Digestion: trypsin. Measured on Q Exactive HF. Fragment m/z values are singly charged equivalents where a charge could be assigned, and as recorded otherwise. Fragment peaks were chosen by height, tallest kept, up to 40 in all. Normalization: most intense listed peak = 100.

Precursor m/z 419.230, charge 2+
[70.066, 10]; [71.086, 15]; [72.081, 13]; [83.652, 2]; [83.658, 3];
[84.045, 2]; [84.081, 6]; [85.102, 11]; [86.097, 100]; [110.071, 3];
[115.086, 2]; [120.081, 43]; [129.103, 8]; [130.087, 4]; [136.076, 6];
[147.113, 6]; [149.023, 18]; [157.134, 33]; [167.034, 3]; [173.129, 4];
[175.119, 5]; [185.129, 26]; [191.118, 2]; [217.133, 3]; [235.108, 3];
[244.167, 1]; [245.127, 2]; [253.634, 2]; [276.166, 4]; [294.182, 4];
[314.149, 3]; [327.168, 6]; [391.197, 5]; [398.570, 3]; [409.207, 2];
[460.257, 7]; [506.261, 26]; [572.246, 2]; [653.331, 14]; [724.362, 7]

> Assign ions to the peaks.
y1 +K = 147.113; y2 +F = 294.182; y3 +S[Formyl] = 409.207; y4 +P = 506.261; y4(2+) = 253.634; y5 +F = 653.331; y5(2+) = 327.168; y6 +A = 724.362; b2 +LA = 185.129; y1-H2O = 129.103; y1-NH3 = 130.087; y3-H2O = 391.197; a2 = 157.134; FP-CO internal = 217.133; FP internal = 245.127; imm. P = 70.066; imm. K-NH3 = 84.081; imm. L/I = 86.097; imm. F = 120.081

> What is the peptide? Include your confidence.
LAFPS[Formyl]FK
Estimated confidence: 0.90
Other contenders: none in contention

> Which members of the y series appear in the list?
y1, y2, y3, y4, y5 and y6.

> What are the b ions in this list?
b2.